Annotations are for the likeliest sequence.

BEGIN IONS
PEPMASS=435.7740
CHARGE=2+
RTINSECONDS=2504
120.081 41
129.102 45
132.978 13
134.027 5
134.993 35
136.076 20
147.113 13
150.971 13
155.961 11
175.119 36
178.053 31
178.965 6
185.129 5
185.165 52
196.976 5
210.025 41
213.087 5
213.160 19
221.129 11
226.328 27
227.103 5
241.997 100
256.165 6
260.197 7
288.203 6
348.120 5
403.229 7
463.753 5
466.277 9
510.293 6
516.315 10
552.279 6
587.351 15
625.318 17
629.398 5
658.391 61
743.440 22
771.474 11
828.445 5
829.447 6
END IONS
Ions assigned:
175.119,y1 +R
403.229,y3 +VE
516.315,y4 +I
587.351,y5 +A
658.391,y6 +A
771.474,y7 +L
213.160,b2 +VL
185.165,a2
256.165,int LAA
Leading candidate: VLAAIVER
Certainty: 99%
PTMs: none; Monoisotopic mass: 869.5335 Da; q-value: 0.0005; From protein: Phosphoacetylglucosamine mutase (Pgm3, A6I1U8); Taxon: Rattus norvegicus; Neutral mass: 869.533 Da

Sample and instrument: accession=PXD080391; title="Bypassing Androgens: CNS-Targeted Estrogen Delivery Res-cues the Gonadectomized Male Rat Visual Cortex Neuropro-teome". Sample from Rattus norvegicus. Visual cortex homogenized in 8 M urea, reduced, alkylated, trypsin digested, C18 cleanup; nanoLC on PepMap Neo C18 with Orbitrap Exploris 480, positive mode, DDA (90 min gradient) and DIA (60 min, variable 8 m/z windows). The protein sample was treated with trypsin for digestion. Data acquired on Orbitrap Exploris 480.